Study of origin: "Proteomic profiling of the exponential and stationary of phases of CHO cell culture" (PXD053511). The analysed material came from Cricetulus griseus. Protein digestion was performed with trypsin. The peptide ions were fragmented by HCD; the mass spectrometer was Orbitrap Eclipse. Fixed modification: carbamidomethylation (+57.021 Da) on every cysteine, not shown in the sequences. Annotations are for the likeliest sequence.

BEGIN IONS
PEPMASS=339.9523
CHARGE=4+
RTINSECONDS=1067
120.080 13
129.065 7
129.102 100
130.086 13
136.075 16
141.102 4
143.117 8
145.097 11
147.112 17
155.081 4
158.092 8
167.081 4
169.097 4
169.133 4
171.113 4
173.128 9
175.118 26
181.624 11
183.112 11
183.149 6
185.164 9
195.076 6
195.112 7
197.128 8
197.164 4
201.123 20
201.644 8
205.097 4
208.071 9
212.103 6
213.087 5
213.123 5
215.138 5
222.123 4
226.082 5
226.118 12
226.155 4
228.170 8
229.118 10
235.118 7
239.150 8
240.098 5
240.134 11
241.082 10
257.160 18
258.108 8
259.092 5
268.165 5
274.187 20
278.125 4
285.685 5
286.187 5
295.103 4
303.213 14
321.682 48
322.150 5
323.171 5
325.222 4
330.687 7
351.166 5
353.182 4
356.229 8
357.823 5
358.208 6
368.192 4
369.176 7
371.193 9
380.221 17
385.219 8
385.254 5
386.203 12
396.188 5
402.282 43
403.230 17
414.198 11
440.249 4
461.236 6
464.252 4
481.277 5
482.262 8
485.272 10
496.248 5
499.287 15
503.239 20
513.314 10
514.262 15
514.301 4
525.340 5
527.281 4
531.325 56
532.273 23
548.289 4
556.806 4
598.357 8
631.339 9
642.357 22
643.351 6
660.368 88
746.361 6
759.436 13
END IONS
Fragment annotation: 129.102 = y1-H2O, 130.086 = y1-NH3, 147.112 = y1, 201.644 = y3++, 228.170 = b2, 257.160 = y4-H2O++, 286.187 = y2-NH3, 303.213 = y2, 321.682 = y5-H2O++, 330.687 = y5++, 353.182 = int. QEL-H2O, 356.229 = b3, 368.192 = int. KQE-H2O, 371.193 = int. QEL, 380.221 = y6++, 385.219 = int. EVR, 385.254 = y3-NH3, 386.203 = int. KQE, 402.282 = y3, 485.272 = b4, 499.287 = int. KQEL, 513.314 = y4-H2O, 514.262 = int. EEVR, 514.301 = y4-NH3, 531.325 = y4, 556.806 = y9-NH3++, 598.357 = b5, 642.357 = y5-H2O, 660.368 = y5, 759.436 = y6
Best match: VKQELVEEVRK [secure, 99%]
Elemental formula: C59H105N17O19; Theoretical neutral mass: 1355.7773 Da; Precursor mass error: +2.1 ppm; Matched intensity: 52%; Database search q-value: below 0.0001; Observed mass: 1355.780 Da; Order not fixed by the main ion series: V1-K2